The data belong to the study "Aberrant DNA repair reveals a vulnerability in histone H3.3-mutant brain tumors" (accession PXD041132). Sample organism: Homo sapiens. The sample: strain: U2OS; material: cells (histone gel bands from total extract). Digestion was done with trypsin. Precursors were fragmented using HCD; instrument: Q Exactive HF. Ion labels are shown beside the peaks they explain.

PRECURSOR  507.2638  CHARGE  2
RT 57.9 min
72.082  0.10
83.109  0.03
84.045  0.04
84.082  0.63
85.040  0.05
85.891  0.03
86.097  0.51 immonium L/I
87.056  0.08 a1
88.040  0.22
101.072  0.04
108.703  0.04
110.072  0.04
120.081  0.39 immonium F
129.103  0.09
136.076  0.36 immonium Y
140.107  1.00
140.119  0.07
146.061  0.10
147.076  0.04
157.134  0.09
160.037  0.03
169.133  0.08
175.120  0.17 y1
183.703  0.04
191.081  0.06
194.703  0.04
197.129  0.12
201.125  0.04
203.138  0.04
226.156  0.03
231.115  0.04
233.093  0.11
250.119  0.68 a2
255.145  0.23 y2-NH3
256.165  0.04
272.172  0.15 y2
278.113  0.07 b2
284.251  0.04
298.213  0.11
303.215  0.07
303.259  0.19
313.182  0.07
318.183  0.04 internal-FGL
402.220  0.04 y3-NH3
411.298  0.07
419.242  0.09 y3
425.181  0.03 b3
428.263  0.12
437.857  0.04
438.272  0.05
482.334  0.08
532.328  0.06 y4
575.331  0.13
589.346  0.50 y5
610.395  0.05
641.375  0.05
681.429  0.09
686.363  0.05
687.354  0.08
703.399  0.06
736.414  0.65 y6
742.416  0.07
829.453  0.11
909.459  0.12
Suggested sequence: NYFGLFPR (high, 99%)
PTMs: none | Share of listed intensity explained: 45% | Cleavages seen: 6 of 7 | From protein: RelA-associated inhibitor (PPP1R13L, Q8WUF5) | Location: 813-820 | Organism: Homo sapiens | Measured neutral mass: 1012.513 Da | Residues the ladder does not order: N1-Y2